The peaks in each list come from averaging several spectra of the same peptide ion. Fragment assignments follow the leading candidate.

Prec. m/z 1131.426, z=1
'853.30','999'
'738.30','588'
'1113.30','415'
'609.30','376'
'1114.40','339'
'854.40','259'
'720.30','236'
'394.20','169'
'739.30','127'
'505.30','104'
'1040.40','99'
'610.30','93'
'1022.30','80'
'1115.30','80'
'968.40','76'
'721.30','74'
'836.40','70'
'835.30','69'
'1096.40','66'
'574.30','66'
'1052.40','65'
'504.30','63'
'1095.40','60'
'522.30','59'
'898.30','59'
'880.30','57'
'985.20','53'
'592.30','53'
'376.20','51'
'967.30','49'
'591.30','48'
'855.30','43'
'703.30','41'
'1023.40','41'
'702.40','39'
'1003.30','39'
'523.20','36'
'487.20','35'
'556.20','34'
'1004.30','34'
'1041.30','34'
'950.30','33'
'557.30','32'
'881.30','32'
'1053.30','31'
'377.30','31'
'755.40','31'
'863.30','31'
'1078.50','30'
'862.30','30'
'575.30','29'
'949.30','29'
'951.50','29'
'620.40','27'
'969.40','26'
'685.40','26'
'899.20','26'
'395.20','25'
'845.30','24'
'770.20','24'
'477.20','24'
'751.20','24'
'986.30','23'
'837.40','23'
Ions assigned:
y5	609.30
y7 +DE	853.30
b3 or y3	394.20
b4-18 or y4-17	505.30
b6-18 or y6-18	720.30
y6 or b6	738.30
p-18	1113.30
y7 isotope	854.40
Proposed sequence: YDDESQC(cam)SK (99%)
Mods: carbamidomethylation on C7
Monoisotopic mass: 1130.4186 Da
Share of listed intensity explained: 52%
Protein: Ovotransferrin (P02789)

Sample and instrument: The sample originates from Gallus gallus. Fragmented by CID. Expect fragment mass errors of up to 0.5 m/z.